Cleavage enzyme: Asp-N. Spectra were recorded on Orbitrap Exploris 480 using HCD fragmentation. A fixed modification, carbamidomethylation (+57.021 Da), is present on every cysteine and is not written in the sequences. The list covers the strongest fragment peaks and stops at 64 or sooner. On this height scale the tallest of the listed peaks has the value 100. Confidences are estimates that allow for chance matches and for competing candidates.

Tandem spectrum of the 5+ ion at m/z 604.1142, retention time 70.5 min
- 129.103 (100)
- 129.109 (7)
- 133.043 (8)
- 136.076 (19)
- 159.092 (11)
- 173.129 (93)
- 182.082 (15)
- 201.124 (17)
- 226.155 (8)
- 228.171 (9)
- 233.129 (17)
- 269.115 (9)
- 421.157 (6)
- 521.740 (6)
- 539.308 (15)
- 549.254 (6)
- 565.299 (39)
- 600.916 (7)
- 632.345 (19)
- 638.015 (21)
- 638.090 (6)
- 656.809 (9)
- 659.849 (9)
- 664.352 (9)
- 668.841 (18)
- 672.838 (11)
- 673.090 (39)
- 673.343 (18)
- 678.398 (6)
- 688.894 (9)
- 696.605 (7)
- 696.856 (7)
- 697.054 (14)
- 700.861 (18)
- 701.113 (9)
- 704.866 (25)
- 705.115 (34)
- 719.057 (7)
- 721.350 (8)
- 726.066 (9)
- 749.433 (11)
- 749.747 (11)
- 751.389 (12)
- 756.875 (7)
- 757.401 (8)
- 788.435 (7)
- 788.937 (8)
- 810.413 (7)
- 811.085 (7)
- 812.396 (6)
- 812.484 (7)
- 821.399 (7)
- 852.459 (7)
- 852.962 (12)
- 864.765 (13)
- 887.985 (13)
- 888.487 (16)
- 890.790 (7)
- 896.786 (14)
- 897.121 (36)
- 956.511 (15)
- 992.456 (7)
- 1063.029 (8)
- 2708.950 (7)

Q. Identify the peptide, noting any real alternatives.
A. TVKPYCNEIHAQAQLWLKRDPKASY
Probability correct: 99%

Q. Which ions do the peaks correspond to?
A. 133.043 Imm-C(cam), 136.076 Imm-Y, 159.092 Imm-W, 173.129 a2, 182.082 y1, 201.124 b2, 269.115 y2, 421.157 internal PYC, 539.308 y9²⁺, 549.254 internal KPYC, 565.299 y5, 632.345 y10²⁺, 638.015 y16³⁺, 688.894 y11²⁺, 721.350 b12²⁺, 756.875 b13²⁺, 788.435 y13²⁺, 788.937 y13²⁺ M+1, 812.396 b14-NH3²⁺, 852.459 y14²⁺, 852.962 y14²⁺ M+1, 887.985 y15²⁺, 888.487 y15²⁺ M+1, 896.786 y22³⁺, 897.121 y22³⁺ M+1, 956.511 y16²⁺, 992.456 b8

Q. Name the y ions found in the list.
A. y1, y2, y5, y9, y10, y11, y13, y14, y15, y16 and y22.

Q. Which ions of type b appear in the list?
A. b2, b8, b12 and b13.